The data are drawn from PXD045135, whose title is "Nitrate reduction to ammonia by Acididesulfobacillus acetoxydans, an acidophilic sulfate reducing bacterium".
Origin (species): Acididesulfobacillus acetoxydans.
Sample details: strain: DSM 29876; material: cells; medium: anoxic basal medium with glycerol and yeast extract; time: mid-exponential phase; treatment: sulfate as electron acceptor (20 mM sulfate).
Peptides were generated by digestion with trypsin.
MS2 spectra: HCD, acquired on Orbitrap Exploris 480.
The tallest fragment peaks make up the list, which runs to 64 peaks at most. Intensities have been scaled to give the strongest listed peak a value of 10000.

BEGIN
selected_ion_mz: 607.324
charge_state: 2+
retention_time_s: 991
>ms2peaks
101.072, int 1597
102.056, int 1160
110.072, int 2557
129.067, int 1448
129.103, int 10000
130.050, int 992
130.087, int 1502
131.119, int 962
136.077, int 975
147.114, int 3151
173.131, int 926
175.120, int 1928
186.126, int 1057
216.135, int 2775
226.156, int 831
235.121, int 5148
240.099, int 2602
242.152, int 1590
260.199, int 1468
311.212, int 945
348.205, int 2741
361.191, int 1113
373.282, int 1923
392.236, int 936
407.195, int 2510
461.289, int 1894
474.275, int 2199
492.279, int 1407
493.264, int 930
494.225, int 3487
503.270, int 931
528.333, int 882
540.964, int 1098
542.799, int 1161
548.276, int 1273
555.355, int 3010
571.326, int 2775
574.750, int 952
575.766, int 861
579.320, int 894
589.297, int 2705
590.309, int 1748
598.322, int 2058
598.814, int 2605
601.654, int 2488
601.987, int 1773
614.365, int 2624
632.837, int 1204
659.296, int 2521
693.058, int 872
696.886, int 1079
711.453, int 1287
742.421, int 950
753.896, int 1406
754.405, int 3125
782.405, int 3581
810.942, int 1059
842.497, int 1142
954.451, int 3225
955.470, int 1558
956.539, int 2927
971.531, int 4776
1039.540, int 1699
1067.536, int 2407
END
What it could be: {"[+42.0106]-SQNMRPPTLK": "high, 99%"}
Modifications: acetylation on the N-terminus
Molecular formula: C51H88N16O16S
Monoisotopic mass: 1212.6285 Da
Intensity explained: 37%
Bond coverage: 7 of 9
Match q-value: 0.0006
Species: Acididesulfobacillus acetoxydans
Precursor neutral mass: 1212.633 Da
Assignments: 101.072 -> imm. Q, 102.056 -> a1+, 129.103 -> y1-H2O+, 130.050 -> b1+, 130.087 -> y1-NH3+, 147.114 -> y1+, 240.099 -> b2-H2O+, 260.199 -> y2+, 542.799 -> y9++, 555.355 -> y5+, 598.322 -> parent-H2O++, 598.814 -> parent-NH3++, 659.296 -> b5+, 711.453 -> y6+, 842.497 -> y7+, 954.451 -> b8+, 956.539 -> y8+, 1039.540 -> a9+, 1067.536 -> b9+